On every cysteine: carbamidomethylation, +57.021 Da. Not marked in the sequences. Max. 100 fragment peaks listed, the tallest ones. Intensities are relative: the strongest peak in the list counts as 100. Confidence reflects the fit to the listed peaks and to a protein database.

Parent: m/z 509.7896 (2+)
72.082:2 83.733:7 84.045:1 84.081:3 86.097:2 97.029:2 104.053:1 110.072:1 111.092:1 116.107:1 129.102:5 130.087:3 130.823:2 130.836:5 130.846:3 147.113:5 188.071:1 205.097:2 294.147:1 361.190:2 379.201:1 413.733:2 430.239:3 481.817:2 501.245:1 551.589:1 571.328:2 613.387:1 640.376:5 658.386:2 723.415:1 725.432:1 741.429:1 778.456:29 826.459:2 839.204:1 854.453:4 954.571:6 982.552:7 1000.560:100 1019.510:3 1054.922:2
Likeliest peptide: TATRPITKM, probable, 90%
From protein: BRCA2-interacting transcriptional repressor EMSY (EMSY, Q7Z589) | Location: 625-633 | Species: Homo sapiens | Order not shown by the fragments: T1-R4, P5-I6, K8-M9
Matched peaks: b6 at 640.376 | b4 at 430.239 | imm K-NH3 at 84.081 | y5-H2O at 571.328 | imm L/I at 86.097 | y3-H2O at 361.190 | b7-H2O at 723.415 | imm M at 104.053 | b7 at 741.429 | y3 at 379.201

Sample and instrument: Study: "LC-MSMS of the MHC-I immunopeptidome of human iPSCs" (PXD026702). Sample organism: Homo sapiens. The study profiles MHC class I-presented peptides of human induced pluripotent stem cells to find pluripotency-associated peptides that could serve as shared tumor-specific antigens. Three iPSC lines were analysed either untreated or after interferon gamma treatment to raise MHC-I levels, each in two technical injections. Experimental condition: strain: hiPSC22; material: cells; treatment: untreated; extract: MHC class I immunoprecipitation (W6/32). No enzymatic digestion preceded the measurement of these peptides. Which instrument? Q Exactive HF.